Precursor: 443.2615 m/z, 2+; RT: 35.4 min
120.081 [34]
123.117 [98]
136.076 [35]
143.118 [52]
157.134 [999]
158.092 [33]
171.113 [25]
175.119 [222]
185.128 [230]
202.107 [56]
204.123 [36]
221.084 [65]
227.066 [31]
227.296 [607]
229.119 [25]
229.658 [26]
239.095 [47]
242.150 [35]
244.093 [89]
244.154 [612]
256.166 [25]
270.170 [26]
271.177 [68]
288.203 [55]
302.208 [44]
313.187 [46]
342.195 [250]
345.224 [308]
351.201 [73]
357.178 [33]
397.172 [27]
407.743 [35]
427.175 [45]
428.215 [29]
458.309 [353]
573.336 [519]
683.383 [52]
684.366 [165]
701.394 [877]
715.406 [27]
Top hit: ALQDLGLR
Probability: 99%
Modified residues: none | Formula: C38H68N12O12 | Bonds covered: 7 of 7 | Protein match: Putative hydrolase DDAH2 (DDAH2, O95865) | Organism: Homo sapiens | Order not shown by the fragments: none
Labelled peaks:
120.081 [34] "unknown"
123.117 [98] "unknown"
136.076 [35] "unknown"
143.118 [52] "internal LG-28"
157.134 [999] "a2"
158.092 [33] "y1-17"
171.113 [25] "internal LG"
175.119 [222] "y1"
185.128 [230] "b2"
202.107 [56] "unknown"
204.123 [36] "unknown"
221.084 [65] "unknown"
227.066 [31] "unknown"
227.296 [607] "unknown"
229.119 [25] "internal DL"
229.658 [26] "y4^2"
239.095 [47] "unknown"
242.150 [35] "internal LQ"
244.093 [89] "internal QD"
244.154 [612] "unknown"
256.166 [25] "unknown"
270.170 [26] "unknown"
271.177 [68] "y2-17"
288.203 [55] "y2"
302.208 [44] "unknown"
313.187 [46] "b3"
342.195 [250] "y6-18^2"
345.224 [308] "y3"
351.201 [73] "y6^2"
357.178 [33] "internal LQD"
397.172 [27] "unknown"
407.743 [35] "y7^2"
427.175 [45] "unknown"
428.215 [29] "b4"
458.309 [353] "y4"
573.336 [519] "y5"
683.383 [52] "y6-18"
684.366 [165] "y6-17"
701.394 [877] "y6"
715.406 [27] "unknown"

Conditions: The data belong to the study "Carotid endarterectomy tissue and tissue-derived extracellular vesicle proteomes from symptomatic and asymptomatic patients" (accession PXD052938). Sampled organism(s): Homo sapiens. The proteins were cleaved with trypsin. Instrument: Orbitrap Exploris 480 (fragmentation by HCD).